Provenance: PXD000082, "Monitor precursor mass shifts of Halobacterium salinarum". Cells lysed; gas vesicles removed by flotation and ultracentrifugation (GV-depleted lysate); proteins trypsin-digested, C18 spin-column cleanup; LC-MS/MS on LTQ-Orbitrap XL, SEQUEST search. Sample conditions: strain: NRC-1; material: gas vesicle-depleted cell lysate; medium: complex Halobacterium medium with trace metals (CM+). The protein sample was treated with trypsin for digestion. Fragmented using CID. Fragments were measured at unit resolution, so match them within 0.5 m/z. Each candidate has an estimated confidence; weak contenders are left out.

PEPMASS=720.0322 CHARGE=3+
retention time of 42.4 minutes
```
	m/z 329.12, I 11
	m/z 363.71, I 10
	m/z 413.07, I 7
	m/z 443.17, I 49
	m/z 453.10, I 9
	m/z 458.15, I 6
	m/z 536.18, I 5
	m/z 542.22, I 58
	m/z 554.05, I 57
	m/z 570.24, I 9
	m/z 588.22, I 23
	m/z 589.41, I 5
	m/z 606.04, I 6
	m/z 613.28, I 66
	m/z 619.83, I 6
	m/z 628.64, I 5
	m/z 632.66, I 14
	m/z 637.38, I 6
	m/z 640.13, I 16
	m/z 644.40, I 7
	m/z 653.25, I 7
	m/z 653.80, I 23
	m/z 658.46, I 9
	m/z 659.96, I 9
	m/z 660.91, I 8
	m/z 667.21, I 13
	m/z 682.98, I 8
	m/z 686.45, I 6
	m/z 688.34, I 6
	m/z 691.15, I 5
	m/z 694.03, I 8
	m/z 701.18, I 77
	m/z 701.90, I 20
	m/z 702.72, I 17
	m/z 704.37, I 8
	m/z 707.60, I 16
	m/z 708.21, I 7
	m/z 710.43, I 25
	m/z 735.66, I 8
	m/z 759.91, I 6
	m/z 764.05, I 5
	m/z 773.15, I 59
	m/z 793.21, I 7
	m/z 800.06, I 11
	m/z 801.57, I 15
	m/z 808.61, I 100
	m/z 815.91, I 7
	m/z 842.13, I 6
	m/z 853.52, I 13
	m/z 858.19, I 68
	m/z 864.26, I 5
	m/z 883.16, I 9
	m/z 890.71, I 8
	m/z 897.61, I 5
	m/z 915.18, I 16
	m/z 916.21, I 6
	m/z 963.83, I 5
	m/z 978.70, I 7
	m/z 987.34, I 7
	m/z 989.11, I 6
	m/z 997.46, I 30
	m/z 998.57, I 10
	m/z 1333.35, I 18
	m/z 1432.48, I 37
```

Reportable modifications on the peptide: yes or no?
No, there is none to report.

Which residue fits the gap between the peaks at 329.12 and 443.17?
Peak-to-peak difference 114.05; matches asparagine (N), residue mass 114.04.

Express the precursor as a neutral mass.
With 1.00728 as the proton mass, (m/z − 1.00728) × 3 = 2157.075 Da.

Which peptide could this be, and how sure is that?
AIIDNLSDFDNDVIAVNPGR (high)

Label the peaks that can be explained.
m/z 329.12: y3
m/z 443.17: y4
m/z 542.22: y5
m/z 613.28: y6
m/z 363.71: y7²⁺
m/z 759.91: y14²⁺
m/z 987.34: y18²⁺
m/z 413.07: b4
m/z 667.21: b12²⁺
m/z 1432.48: b13
m/z 773.15: b14²⁺
m/z 808.61: b15²⁺
m/z 858.19: b16²⁺
m/z 915.18: b17²⁺
m/z 963.83: b18²⁺
m/z 800.06: b15-H2O²⁺
m/z 658.46: b12-H2O²⁺ or y12²⁺

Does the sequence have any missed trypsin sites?
None were missed.

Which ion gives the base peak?
m/z 808.61 corresponds to b15²⁺, i.e. the first 15 residues (AIIDNLSDFDNDVIA), charge 2+.

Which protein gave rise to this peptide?
acetate--CoA ligase (ADP-forming) (acdA, A0A510N5S3, Halobacterium salinarum), residues 31 to 50.